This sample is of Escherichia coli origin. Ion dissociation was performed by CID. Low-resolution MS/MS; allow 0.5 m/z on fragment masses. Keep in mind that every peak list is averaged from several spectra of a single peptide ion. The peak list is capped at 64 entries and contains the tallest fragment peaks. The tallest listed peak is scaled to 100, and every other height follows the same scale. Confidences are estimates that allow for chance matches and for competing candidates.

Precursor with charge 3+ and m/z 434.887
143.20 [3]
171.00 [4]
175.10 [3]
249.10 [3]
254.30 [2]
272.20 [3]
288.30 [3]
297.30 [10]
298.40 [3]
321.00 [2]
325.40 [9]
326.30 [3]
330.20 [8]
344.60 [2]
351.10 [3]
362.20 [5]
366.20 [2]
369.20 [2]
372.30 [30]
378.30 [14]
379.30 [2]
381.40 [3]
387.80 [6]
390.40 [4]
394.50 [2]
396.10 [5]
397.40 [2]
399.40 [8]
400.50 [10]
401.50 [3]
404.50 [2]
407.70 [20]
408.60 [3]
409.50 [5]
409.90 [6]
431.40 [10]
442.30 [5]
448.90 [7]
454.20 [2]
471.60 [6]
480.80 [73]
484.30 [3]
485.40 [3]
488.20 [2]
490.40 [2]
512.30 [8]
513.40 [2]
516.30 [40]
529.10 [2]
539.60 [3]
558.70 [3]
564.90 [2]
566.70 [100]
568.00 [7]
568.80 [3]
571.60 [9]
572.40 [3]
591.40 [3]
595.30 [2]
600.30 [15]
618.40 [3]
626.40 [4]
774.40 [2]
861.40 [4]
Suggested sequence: GLTAVSDM(ox)SHIR
Chance of being right: 0.99
Theoretical neutral mass: 1301.6398 Da
Matched intensity: 58%
Backbone bonds with an ion: 8 of 11
Protein's organism: Escherichia coli
Annotation: 143.20 -> a2 | 171.00 -> b2 | 175.10 -> y1 | 272.20 -> b3 | 288.30 -> y2 | 372.30 -> y10-H2O+++ | 378.30 -> y10+++ | 431.40 -> y7++ | 442.30 -> b5 | 480.80 -> y8++ | 512.30 -> y4 | 513.40 -> y4 iso1 | 516.30 -> y9++ | 566.70 -> y10++ | 774.40 -> y6 | 861.40 -> y7